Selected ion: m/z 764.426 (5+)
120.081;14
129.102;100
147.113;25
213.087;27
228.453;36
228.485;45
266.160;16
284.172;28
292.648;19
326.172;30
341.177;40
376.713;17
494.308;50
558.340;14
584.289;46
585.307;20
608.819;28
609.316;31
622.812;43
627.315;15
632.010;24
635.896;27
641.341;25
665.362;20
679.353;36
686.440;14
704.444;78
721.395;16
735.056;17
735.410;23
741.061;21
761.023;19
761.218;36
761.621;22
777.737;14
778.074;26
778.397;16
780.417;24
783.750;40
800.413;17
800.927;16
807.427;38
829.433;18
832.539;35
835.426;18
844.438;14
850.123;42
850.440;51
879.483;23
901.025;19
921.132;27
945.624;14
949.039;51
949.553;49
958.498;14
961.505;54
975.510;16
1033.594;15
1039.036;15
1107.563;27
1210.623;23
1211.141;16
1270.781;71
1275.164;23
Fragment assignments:
| m/z | ion |
|---|---|
| 129.102 | y(1)-H2O+ |
| 147.113 | y(1)+ |
| 213.087 | int PD |
| 266.160 | y(2)-H2O+ |
| 284.172 | y(2)+ |
| 292.648 | b(5)++ |
| 326.172 | int PDL |
| 341.177 | b(6)++ |
| 494.308 | y(4)+ |
| 558.340 | int PLPLH |
| 584.289 | b(5)+ |
| 585.307 | b(17)+++ |
| 622.812 | b(11)++ |
| 635.896 | y(11)++ |
| 641.341 | b(19)+++ |
| 679.353 | b(12)++ |
| 704.444 | y(6)+ |
| 741.061 | b(22)+++ |
| 761.023 | parent-NH3^5 |
| 761.218 | parent-NH3^5 13C |
| 780.417 | b(7)+ |
| 783.750 | b(23)+++ |
| 800.413 | b(15)++ |
| 807.427 | b(24)+++ |
| 832.539 | y(7)+ |
| 850.123 | b(25)+++ |
| 879.483 | b(8)+ |
| 945.624 | y(8)+ |
| 949.039 | y(17)++ |
| 958.498 | b(28)+++ |
| 961.505 | b(19)++ |
| 975.510 | b(9)-H2O+ |
| 1107.563 | b(10)+ |
| 1210.623 | b(24)++ |
| 1270.781 | y(11)+ |
Candidate sequences:
1. GRQQNPVVNNHIGGKGPPAPTTQAQPDLIKPLPLHK	99%
Monoisotopic mass: 3817.0864 Da; Bond coverage: 20 of 35; Taxon: Homo sapiens; Order not shown by the fragments: G1-N5, G13-K15, G16-P17, P18-A19, P20-T22, P26-L28, P31-L32, P33-L34

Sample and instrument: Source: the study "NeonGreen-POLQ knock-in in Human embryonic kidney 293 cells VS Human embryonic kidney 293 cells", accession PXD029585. Sample species: Homo sapiens. The sample: strain: HEK-293T; material: nuclear extract; extract: mNeonGreen-Trap immunoprecipitation. Proteolysis was carried out with trypsin. Run on Orbitrap Exploris 480, fragmented with HCD.